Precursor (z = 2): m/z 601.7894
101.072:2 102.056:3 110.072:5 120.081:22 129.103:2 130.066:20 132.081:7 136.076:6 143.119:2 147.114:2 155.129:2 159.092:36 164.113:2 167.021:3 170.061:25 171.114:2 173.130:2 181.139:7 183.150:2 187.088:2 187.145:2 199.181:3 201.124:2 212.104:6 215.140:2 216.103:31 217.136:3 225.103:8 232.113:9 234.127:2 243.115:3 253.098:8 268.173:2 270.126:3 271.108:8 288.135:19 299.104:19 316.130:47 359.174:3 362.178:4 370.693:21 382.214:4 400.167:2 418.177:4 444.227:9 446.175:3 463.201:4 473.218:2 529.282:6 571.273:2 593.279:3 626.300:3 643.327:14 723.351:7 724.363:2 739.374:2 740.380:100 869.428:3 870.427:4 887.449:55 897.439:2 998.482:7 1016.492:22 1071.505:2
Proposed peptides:
1. WEFPNFNSR[Label:13C(6)]	very strong
Calculated mass: 1201.5612 Da; Mass error: +2.5 ppm; Matched intensity: 66%; Protein: FAST kinase domain-containing protein 4 (TBRG4, Q969Z0); Measured neutral mass: 1201.564 Da; Residues the ladder does not order: none
Peak labels:
* 740.380 = y6
* 887.449 = y7
* 316.130 = b2
* 159.092 = imm(W)
* 120.081 = imm(F)
* 1016.492 = y8
* 370.693 = y6(2+)
* 288.135 = a2
* 643.327 = y5
* 444.227 = y7(2+)
* 998.482 = y8-18
* 181.139 = y1
* 723.351 = y6-17
* 529.282 = y4
* 212.104 = PN internal
* 362.178 = y6-17(2+)
* 870.427 = y7-17
* 463.201 = b3
* 382.214 = y3
* 626.300 = y5-17
* 593.279 = precursor-17(2+)
* 102.056 = imm(E)
* 359.174 = FPN internal
* 268.173 = y2
* 164.113 = y1-17
* 473.218 = PNFN internal

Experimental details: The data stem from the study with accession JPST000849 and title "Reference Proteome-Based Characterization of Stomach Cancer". The material is from Homo sapiens. Quantitative proteomic characterization of stomach (gastric) cancer cell lines using a SILAC-labelled reference proteome as an internal standard. Several gastric cancer cell lines (SNU-1, SNU-5, SNU-16, MKN-45, MKN-74) were analysed with replicates and peptide fractionation. Sample details: strain: SNU-16; material: cells; health: stomach cancer; fraction: fraction 6. Protein cleavage by trypsin. Instrument: Q Exactive; fragmentation: HCD.